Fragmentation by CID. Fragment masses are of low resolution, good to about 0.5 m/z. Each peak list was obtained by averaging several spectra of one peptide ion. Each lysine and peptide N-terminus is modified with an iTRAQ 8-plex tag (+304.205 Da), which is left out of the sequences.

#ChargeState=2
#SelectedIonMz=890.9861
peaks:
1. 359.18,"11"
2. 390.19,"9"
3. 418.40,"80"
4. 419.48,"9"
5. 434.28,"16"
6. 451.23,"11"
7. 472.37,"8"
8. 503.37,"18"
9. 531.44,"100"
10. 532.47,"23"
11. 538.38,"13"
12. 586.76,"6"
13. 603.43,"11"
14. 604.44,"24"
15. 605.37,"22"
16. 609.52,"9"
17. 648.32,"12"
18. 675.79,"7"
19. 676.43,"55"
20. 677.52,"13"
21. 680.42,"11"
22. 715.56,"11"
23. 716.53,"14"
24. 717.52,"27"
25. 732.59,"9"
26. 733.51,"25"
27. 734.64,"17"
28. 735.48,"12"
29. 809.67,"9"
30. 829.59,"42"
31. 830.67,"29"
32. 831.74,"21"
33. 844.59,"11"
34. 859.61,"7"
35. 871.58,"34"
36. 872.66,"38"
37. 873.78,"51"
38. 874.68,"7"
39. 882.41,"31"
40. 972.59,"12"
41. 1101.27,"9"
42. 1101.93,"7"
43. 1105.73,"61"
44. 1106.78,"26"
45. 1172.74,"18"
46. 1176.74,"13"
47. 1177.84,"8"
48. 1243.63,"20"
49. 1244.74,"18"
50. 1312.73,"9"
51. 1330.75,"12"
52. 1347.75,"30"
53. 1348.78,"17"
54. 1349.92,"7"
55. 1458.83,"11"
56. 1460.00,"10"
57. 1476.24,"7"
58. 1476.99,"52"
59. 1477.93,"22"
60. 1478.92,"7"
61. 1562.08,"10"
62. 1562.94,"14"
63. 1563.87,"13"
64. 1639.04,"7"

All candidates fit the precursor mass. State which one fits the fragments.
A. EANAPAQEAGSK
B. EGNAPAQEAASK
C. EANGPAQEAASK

B fits best.

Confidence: high, 99%
Peaks accounted for:
b1: 434.28
y1: 451.23
y2: 538.38
b3: 605.37
y3: 609.52
a4: 648.32
b4: 676.43
b4 iso1: 677.52
y4: 680.42
b6: 844.59
precursor-H2O 2+: 882.41
b7: 972.59
y8: 1105.73
y8 iso1: 1106.78
b9: 1172.74
y9: 1176.74
y9 iso1: 1177.84
b10: 1243.63
b10 iso1: 1244.74
b11-H2O: 1312.73
b11: 1330.75
y11: 1347.75
y11 iso1: 1348.78